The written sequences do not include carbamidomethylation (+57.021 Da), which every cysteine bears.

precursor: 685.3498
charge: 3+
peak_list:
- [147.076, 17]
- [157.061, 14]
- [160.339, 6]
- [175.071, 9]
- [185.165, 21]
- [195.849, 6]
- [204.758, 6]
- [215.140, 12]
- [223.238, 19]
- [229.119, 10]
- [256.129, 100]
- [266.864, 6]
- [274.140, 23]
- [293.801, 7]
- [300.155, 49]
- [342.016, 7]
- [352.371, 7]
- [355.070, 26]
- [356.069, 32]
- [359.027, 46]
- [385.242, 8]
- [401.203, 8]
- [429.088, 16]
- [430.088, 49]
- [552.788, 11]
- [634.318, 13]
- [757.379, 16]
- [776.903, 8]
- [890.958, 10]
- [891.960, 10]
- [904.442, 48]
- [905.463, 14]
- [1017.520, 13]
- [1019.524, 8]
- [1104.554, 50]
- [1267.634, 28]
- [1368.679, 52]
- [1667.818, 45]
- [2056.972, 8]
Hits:
  SSVIDAITYSLFGEHMRK (high)
Modified residues: none; Elemental formula: C91H144N24O28S; Matched intensity: 65%; Bond coverage: 10 of 17; Observed mass: 2053.028 Da; Residues the ladder does not order: A6-I7, G13-K18
Fragment assignments: 757.38 [y6], 904.44 [y7], 1017.52 [y8], 1104.55 [y9], 552.79 [y9^2], 1267.63 [y10], 634.32 [y10^2], 1368.68 [y11], 776.90 [y13^2], 1667.82 [y14], 890.96 [y15^2], 175.07 [b2], 274.14 [b3], 157.06 [b2-18], 256.13 [b3-18], 1019.52 [b10-18], 147.08 [a2], 215.14 [internal IT], 229.12 [internal ID], 300.16 [internal IDA], 401.20 [internal DAIT]

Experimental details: Material from Nitrososphaera viennensis EN76 was analysed. Sample conditions: strain: EN76; material: cells; treatment: copper limitation (TETA chelator); time: 13 days; extract: TRIzol protein extract. Digestion protease: trypsin. The mass spectrometer was Q Exactive Plus. Fragments with a clear isotope pattern were recalculated as singly charged ions.